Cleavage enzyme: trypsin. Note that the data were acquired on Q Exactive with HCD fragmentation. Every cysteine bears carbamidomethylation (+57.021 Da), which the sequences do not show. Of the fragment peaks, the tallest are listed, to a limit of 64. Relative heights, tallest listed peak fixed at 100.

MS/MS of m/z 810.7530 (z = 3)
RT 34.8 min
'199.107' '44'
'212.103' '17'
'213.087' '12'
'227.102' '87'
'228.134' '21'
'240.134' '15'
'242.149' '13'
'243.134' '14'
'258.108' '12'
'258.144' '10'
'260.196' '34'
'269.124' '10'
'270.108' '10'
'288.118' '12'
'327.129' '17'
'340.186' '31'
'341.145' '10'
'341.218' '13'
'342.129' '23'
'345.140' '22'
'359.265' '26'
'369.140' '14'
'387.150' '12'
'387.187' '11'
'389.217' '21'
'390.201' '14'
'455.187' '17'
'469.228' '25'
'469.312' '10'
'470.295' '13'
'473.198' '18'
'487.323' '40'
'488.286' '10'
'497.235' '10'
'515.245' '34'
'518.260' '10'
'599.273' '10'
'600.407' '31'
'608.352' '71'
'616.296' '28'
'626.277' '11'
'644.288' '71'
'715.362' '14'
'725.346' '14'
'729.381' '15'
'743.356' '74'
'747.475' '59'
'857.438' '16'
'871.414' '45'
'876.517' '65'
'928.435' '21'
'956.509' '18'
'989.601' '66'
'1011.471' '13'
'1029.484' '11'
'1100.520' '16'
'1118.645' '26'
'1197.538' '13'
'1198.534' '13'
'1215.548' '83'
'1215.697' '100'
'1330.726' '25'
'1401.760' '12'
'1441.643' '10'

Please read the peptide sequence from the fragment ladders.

The neutral mass calculated from the precursor m/z 810.7530 and charge 3+ is 2429.237 Da.

y series from the C-terminal end, starting value H2O + H+ (19.018):
y2 260.196: +241.178 = a mass that would fit K + L/I
y3 359.265: +99.069 = V
y4 487.323: +128.058 = Q
y5 600.407: +113.084 = L/I
y6 747.475: +147.068 = F
y7 876.517: +129.042 = E
y8 989.601: +113.084 = L/I
y9 1118.645: +129.044 = E
y10 1215.697: +97.052 = P
y11 1330.726: +115.029 = D
y12 1401.760: +71.034 = A
From the last y ion to the whole peptide (MH+): 1028.48 = residues not identified by this step

b ions in order from the N-terminus, measured from a proton (1.007):
b2 258.144: +257.137 = a mass that would fit E + K, or R + T
b3 387.187: +129.043 = E
b 515.245: +128.058 = a mass that would fit Q, or A + G
b 644.288: +129.043 = E
b 743.356: +99.068 = V
b 871.414: +128.058 = Q
b 928.435: +57.021 = G
b 1029.484: +101.049 = T
b 1100.520: +71.036 = A
b 1215.548: +115.028 = D
b 1441.643: +226.095 = a mass that would fit E + P

What the steps support is <gap 257.137>E<gap 128.058>EVQGTADPELEFLQV<gap 241.178>; they leave the rest open. L stands for leucine or isoleucine, which have the same mass.

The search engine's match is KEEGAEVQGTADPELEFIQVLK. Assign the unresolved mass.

257.137 Da is KE, whose residues add up to 257.138.
128.058 Da is GA, whose residues add up to 128.059.
241.178 Da is LK, whose residues add up to 241.179.
Total: 2429.233 Da calculated, 2429.237 Da from the precursor.

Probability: 0.99
Peak assignments: y2 at 260.196, y3 at 359.265, y4 at 487.323, y5 at 600.407, y6 at 747.475, y7 at 876.517, y8 at 989.601, y9 at 1118.645, y10 at 1215.697, y10^2+ at 608.352, y11 at 1330.726, y12 at 1401.760, b2 at 258.144, b3 at 387.187, b5 at 515.245, b6 at 644.288, b7 at 743.356, b8 at 871.414, b9 at 928.435, b10 at 1029.484, b11 at 1100.520, b12 at 1215.548, b14 at 1441.643, y4-H2O at 469.312, y4-NH3 at 470.295, b2-H2O at 240.134, b5-H2O at 497.235, b6-H2O at 626.277, b7-H2O at 725.346, b10-H2O at 1011.471, b12-H2O at 1197.538, b12-H2O^2+ at 599.273, a6 at 616.296, a7 at 715.362, internal PE-CO at 199.107, internal DP at 213.087, internal PE at 227.102, internal VQ at 228.134, internal IQ at 242.149, internal EL at 243.134, internal EGA at 258.108, internal TAD-H2O at 270.108, internal TAD at 288.118, internal PEL at 340.186, internal IQV at 341.218, internal DPE at 342.129, internal GTAD at 345.140, internal EEGA at 387.150, internal FIQ at 389.217, internal LEF at 390.201, internal PELE at 469.228, internal FIQV at 488.286, internal EFIQ at 518.260, internal PELEFI at 729.381, b12-H2O M+1 at 1198.534